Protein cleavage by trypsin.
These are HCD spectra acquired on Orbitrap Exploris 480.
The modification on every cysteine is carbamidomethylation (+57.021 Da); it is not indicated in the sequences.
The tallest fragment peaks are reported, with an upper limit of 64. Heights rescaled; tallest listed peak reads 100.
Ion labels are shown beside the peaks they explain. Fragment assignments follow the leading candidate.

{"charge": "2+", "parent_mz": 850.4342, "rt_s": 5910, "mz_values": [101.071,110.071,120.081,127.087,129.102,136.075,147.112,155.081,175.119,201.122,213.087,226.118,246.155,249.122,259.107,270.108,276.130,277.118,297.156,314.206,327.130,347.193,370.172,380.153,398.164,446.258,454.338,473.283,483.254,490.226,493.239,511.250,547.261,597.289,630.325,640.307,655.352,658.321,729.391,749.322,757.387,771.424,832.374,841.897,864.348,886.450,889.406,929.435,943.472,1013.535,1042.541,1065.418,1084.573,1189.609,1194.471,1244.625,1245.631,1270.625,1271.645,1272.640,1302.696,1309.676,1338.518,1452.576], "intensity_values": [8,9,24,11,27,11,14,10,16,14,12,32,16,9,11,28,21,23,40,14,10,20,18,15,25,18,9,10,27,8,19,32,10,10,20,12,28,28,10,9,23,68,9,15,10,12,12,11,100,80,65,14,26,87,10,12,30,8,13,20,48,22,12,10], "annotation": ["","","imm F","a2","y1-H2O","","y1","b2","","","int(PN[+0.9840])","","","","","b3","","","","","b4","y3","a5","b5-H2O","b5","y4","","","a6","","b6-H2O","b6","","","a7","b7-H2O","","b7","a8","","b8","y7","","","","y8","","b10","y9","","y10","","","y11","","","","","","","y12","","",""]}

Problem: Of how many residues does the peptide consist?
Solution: The peptide has 17 residues.

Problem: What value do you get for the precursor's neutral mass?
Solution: Computed: 1698.854 Da. Method: (m/z − 1.00728) × 2.

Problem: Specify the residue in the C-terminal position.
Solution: Lysine, i.e. K.

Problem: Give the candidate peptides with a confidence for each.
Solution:
* GPN[+0.9840]GALFVGDPEVVAEK 0.99

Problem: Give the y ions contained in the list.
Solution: y1, y3, y4, y7, y8, y9, y10, y11 and y12.

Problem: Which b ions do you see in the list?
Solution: b2, b3, b4, b5, b6, b7, b8 and b10.

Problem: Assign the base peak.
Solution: m/z 943.472 is labelled y9, which refers to the last 9 residues (GDPEVVAEK), charge 1+.